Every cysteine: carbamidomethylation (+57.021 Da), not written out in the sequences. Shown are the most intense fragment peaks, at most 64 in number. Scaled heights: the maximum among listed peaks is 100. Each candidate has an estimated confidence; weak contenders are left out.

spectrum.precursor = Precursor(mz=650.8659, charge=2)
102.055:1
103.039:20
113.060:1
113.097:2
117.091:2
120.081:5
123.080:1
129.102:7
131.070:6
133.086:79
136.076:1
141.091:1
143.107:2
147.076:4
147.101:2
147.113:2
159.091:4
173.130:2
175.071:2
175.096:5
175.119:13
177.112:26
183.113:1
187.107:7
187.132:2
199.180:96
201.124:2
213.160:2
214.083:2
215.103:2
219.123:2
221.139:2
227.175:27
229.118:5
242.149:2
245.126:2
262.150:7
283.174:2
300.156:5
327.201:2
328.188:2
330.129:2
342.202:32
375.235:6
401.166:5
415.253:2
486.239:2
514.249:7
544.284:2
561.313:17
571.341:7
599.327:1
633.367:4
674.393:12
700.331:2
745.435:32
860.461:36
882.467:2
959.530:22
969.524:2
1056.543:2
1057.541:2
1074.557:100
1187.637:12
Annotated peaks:
ion	m/z
Imm-W	159.09
internal LS-CO	173.13
y1	175.12
internal LS-H2O	183.11
internal DV-CO	187.11
a2	199.18
internal LS	201.12
internal DV	215.10
b2	227.18
internal ID	229.12
y2-NH3	245.13
y2	262.15
internal DAL	300.16
internal IDV	328.19
internal DVD	330.13
b3	342.20
y3	375.24
internal DVDA	401.17
y4-NH3	544.28
y4	561.31
y5	674.39
y6	745.44
y7	860.46
y8	959.53
y9-H2O	1056.54
y9	1074.56
y10	1187.64
Top candidate: IIDVDALWLSR (high)
Mods: none | Theoretical neutral mass: 1299.7187 Da | Bond coverage: 10 of 10 | From protein: RIKEN cDNA 2900026A02 gene (2900026A02Rik, A0A1B0GR85) | Protein's organism: Mus musculus | Measured neutral mass: 1299.717 Da | Residues whose order the peaks leave open: none

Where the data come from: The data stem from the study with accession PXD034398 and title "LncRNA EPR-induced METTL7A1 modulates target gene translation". The biological material was derived from Mus musculus. enzyme=trypsin. Instrument used: Q Exactive.